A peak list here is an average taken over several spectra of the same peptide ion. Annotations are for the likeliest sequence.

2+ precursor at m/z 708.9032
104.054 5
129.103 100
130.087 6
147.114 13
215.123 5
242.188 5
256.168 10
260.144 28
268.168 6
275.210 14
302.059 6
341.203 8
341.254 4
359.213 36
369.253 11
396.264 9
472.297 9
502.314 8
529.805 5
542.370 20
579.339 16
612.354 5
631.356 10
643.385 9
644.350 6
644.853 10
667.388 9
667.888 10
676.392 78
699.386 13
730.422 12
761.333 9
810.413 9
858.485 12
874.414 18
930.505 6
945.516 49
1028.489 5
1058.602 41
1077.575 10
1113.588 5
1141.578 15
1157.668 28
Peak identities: 147.114 (y1 +K), 502.314 (y4 +AQR), 631.356 (y5 +E), 730.422 (y6 +V), 858.485 (y7 +Q), 945.516 (y8 +S), 1058.602 (y9 +I), 529.805 (y9++), 1157.668 (y10 +V), 579.339 (y10++), 643.385 (y11++ +K), 260.144 (b2 +MK), 359.213 (b3 +V), 472.297 (b4 +I), 129.103 (y1-H2O), 130.087 (y1-NH3), 341.203 (b3-H2O), 341.254 (internal-KVI), 104.054 (Imm-M)
Plausible peptides:
1) MKVISQVEAQRK	0.99
PTMs: none
Molecular formula: C60H109N19O18S
Calculated monoisotopic mass: 1415.7919 Da
Share of listed intensity explained: 58%
From protein: Metalloprotease PmbA (pmbA, P0AFK0)
Protein positions: 5-16

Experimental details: Source organism: Escherichia coli. The method of fragmentation was HCD.